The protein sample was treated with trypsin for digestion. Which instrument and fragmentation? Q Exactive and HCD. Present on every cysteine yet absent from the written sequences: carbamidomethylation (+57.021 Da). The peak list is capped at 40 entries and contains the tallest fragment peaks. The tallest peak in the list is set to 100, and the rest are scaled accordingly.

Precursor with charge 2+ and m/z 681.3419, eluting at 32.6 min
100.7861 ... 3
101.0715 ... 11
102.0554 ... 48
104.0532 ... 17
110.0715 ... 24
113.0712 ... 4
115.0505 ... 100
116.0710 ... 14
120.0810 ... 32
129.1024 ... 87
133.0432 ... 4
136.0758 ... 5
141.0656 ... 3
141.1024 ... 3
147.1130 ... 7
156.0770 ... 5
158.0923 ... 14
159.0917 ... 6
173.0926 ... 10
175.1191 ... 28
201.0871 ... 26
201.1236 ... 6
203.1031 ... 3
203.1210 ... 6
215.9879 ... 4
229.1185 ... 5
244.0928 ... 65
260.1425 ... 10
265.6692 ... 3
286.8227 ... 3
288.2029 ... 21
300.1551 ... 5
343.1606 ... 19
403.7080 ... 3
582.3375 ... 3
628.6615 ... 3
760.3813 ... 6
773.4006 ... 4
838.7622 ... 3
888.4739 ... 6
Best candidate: (+43.01)-AEVMKDVEELR
Assignment confidence: 80%
Neutral mass: 1360.669 Da
Ions assigned: 175.1191 = y1; 288.2029 = y2; 760.3813 = y6; 888.4739 = y7; 115.0505 = b1; 244.0928 = b2; 343.1606 = b3; 158.0923 = y1-NH3; 201.1236 = internal EV-CO; 229.1185 = internal EV; 260.1425 = internal MK; 102.0554 = imm(E); 104.0532 = imm(M)